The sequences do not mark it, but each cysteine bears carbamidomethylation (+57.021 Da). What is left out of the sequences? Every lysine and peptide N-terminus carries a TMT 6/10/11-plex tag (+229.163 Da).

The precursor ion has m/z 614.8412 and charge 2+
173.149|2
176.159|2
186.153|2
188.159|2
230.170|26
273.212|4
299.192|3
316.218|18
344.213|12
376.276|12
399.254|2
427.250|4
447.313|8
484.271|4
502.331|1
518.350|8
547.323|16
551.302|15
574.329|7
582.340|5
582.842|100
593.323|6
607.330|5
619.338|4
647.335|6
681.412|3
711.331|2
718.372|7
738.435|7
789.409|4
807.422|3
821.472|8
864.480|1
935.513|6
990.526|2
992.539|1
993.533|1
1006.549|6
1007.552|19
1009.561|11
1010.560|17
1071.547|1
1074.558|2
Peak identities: 376.276 (y1), 447.313 (y2), 518.350 (y3), 681.412 (y4), 738.435 (y5), 344.213 (b1), 711.331 (b4), 821.472 (y6-CH4SO), 427.250 (b2-CH4SO), 484.271 (b3-CH4SO), 647.335 (b4-CH4SO), 718.372 (b5-CH4SO), 789.409 (b6-CH4SO), 316.218 (a1), 582.842 (parent-CH4SO++), 230.170 (whole tag)
Best match: NM(+15.99)GYAAK - almost certain, 99%
Formula: C48[13C]8H91N11[15N]2O15S
Monoisotopic mass: 1227.6687 Da
Mass error: -0.7 ppm
Explained intensity: 61%
Backbone bonds with an ion: 6 of 6
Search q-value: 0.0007
Source protein: Charged multivesicular body protein 4b (CHMP4B, Q9H444)
Protein positions: 108-114
Species: Homo sapiens
Order not fixed by the main ion series: none

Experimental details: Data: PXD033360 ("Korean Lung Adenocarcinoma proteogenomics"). The sample under study is from Homo sapiens. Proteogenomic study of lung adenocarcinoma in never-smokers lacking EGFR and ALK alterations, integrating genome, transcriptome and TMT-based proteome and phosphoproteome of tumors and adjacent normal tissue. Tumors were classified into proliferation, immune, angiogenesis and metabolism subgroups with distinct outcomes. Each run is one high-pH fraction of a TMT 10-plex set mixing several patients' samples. Recorded for this sample: material: lung tissue; clinical group: never-smoker lung adenocarcinoma without EGFR or ALK alteration; extract: tryptic peptides, high-pH reversed-phase fraction, global proteome; fraction: 20. The protease here was trypsin. How were the spectra acquired? On Q Exactive, using HCD.